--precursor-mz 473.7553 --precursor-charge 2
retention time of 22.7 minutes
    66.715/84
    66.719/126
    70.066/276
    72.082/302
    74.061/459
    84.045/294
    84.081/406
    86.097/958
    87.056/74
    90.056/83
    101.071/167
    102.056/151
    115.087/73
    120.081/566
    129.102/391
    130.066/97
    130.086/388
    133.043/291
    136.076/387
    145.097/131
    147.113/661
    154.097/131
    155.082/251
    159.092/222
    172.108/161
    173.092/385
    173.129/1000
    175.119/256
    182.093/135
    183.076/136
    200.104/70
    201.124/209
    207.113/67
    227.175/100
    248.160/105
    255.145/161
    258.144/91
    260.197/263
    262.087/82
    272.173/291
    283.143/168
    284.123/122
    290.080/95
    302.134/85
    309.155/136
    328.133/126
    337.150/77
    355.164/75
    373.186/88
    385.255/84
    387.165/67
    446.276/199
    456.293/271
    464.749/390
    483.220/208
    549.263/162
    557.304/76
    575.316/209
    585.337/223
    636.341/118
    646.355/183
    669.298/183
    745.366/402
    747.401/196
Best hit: QATAEWIK
Reliability: near certain, 99%
Modifications: none
Elemental formula: C43H67N11O13
Calculated monoisotopic mass: 945.4920 Da
Mass error: +4.3 ppm
Matched intensity: 49%
Bond coverage: 6 of 7
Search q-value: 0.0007
From protein: Peptidyl-dipeptidase A (MXAN_3581, Q1D6F2)
Location: 71-78
Species: Myxococcus xanthus
Interpreted peaks: immonium T (74.061); immonium E-H2O (84.045); immonium K-NH3 (84.081); immonium L/I (86.097); a1 (101.071); immonium E (102.056); y1-H2O (129.102); y1-NH3 (130.086); y1 (147.113); immonium W (159.092); a2 (172.108); b2-H2O (182.093); b2-NH3 (183.076); b2 (200.104); y2 (260.197); b3-H2O (283.143); b3-NH3 (284.123); internal-TAE (302.134); b4-NH3 (355.164); internal-AEW (387.165); y3 (446.276); p-H2O++ (464.749); b5-H2O (483.220); y4-H2O (557.304); y4 (575.316); y5 (646.355); b6-H2O (669.298); y6 (747.401)

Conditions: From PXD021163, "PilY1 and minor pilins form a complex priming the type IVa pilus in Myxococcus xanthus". The sample originates from Myxococcus xanthus DK 1622. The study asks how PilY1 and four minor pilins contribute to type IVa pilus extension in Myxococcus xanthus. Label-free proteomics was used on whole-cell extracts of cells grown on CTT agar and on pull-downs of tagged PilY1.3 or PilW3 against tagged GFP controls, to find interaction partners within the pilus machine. Experimental condition: strain: DK1622 derivative. The proteins were cleaved with trypsin. These spectra were measured on Q Exactive.